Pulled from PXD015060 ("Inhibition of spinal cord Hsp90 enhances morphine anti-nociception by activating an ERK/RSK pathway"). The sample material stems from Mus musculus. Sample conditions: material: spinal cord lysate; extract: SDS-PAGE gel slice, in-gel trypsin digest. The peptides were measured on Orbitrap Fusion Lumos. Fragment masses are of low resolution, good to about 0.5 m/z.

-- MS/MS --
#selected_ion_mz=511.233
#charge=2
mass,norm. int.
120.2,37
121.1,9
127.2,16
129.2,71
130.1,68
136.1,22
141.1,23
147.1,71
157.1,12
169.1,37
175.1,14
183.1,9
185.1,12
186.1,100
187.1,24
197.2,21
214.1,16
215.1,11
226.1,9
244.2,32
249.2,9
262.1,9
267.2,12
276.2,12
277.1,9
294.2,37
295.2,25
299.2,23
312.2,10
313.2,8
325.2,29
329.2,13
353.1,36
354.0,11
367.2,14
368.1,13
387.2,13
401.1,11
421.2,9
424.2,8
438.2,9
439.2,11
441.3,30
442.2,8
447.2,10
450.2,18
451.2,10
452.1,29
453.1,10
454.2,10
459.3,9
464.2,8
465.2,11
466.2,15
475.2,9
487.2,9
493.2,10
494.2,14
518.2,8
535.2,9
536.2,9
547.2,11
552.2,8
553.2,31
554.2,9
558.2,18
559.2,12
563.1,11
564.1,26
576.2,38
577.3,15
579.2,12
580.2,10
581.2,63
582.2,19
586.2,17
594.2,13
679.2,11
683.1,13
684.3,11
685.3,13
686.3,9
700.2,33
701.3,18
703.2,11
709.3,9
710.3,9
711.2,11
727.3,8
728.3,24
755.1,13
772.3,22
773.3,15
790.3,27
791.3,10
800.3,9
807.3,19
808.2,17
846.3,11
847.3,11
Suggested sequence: KGLS(ph)SFM(ox)R (low); KGLSS(ph)FM(ox)R (very low)
The fragments leave the site open.
Assigned peaks (first sequence): 120.2 [immonium F] | 157.1 [y1-H2O] | 169.1 [b2-NH3] | 175.1 [y1] | 186.1 [b2] | 299.2 [b3] | 466.2 [b4] | 535.2 [b5-H2O] | 536.2 [b5-NH3] | 553.2 [b5] | 554.2 [b5 13C] | 700.2 [b6] | 701.3 [b6 13C]